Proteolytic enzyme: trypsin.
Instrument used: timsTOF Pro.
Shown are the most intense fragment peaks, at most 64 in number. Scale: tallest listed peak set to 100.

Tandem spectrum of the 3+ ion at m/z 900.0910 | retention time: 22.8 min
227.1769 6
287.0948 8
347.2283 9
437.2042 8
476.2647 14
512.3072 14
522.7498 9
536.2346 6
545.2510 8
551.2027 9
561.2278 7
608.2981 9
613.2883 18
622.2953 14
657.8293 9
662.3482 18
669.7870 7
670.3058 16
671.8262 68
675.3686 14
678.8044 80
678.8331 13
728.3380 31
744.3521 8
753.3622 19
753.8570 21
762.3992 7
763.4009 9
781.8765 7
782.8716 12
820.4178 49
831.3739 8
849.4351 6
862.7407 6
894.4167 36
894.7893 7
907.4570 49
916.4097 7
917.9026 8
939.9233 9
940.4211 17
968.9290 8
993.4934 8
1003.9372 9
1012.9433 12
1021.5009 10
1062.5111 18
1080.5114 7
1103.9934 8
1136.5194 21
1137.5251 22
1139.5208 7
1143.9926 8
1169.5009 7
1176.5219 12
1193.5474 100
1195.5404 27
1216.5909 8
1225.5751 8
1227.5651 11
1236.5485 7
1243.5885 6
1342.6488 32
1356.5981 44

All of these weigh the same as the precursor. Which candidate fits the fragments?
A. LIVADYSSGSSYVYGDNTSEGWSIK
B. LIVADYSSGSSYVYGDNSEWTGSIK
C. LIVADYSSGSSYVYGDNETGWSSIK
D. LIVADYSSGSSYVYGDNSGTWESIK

It is D, LIVADYSSGSSYVYGDNSGTWESIK. Matched b and y ion counts: 19 for A, 20 for B, 19 for C and 23 for D.

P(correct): 99%
Peak assignments:
227.1769: b2+
347.2283: y3+
437.2042: int SSYV
476.2647: y4+
512.3072: b5+
662.3482: y5+
670.3058: y12-NH3++
675.3686: b6+
678.8044: y12++
728.3380: y13++
762.3992: b7+
763.4009: y6+
820.4178: y7+
849.4351: b8+
894.4167: p-NH3+++
907.4570: y8+
916.4097: y17-H2O++
968.9290: y18++
993.4934: b10+
1003.9372: y19-NH3++
1021.5009: y9+
1062.5111: b11-H2O+
1080.5114: b11+
1136.5194: y10+
1137.5251: y10+ 13C
1176.5219: y11-NH3+
1193.5474: y11+
1225.5751: b12-H2O+
1236.5485: y23++
1243.5885: b12+
1342.6488: b13+
1356.5981: y12+